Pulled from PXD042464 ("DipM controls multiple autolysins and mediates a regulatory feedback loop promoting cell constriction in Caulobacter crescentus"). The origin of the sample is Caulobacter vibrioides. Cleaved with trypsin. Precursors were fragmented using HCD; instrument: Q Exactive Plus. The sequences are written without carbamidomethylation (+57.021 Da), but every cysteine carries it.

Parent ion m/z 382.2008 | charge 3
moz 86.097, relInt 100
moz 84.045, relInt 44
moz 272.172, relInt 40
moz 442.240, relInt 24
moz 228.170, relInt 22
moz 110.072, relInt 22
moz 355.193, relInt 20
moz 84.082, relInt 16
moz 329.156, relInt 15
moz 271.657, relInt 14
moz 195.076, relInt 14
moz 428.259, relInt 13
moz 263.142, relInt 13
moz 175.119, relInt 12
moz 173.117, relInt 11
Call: GRDLM[+15.9949]QGVPR [very strong]
Mods: oxidation on M5
Chemical formula: C46H81N17O15S
Precursor error: -1.1 ppm
Share of listed intensity explained: 65%
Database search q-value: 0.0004
Species: Caulobacter vibrioides
Measured neutral mass: 1143.581 Da
Order not fixed by the main ion series: G1-D3, M5-Q6, G7-V8
Fragment assignments:
y1: 175.119
y2: 272.172
y4: 428.259
b3: 329.156
b4: 442.240
immonium Q-NH3: 84.045
immonium L/I: 86.097